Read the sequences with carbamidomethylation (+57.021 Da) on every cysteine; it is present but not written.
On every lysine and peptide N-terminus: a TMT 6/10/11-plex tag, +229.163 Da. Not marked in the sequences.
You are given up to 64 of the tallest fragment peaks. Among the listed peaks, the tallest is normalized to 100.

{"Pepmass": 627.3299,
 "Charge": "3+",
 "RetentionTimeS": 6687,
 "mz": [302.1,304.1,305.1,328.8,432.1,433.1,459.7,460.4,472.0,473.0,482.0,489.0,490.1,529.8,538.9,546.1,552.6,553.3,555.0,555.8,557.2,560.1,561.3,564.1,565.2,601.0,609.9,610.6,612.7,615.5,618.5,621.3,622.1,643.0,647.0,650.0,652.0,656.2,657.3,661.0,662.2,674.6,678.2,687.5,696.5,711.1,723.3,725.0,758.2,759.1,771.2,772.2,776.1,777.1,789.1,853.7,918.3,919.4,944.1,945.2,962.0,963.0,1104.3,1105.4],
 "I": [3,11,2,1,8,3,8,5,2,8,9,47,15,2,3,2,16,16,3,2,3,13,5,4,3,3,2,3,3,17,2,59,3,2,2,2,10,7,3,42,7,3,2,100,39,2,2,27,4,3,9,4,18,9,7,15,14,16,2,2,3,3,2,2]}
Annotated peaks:
* 304.1 = y2 +ER
* 432.1 = y3 +Q
* 489.0 = y4 +G
* 560.1 = y5 +A
* 661.0 = y6 +T
* 776.1 = y7 +D
* 482.0 = y8(2+) +W
* 555.0 = y9(2+) +F
* 612.7 = y10(2+) +D
* 557.2 = b3 +TIL
* 656.2 = b4 +V
* 771.2 = b5 +D
* 918.3 = b6 +F
* 553.3 = b7(2+) +W
* 696.5 = b10(2+) +DTA
* 725.0 = b11(2+) +G
* 853.7 = b13(2+) +QE
* 652.0 = b9-H2O(2+)
* 687.5 = b10-H2O(2+)
* 621.3 = precursor-H2O(3+)
* 433.1 = y3 iso1
* 490.1 = y4 iso1
* 561.3 = y5 iso1
* 657.3 = b4 iso1
* 772.2 = b5 iso1
* 777.1 = y7 iso1
Top hit: TILVDFWDTAGQER, probability 0.99
PTMs: only the fixed ones
Chemical formula: C82[13C]4H131N20[15N]O26
Precursor error: +0.0 ppm
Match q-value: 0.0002
Source protein: Rab-like protein 2A (Rabl2, E9Q9D5)
Organism: Mus musculus
Order not fixed by the main ion series: T1-L3

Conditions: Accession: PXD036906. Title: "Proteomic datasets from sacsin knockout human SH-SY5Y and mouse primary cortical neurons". This one is from Mus musculus. Digestion protease: trypsin. Fragment ions were generated by CID. Low-resolution MS/MS; allow 0.5 m/z on fragment masses.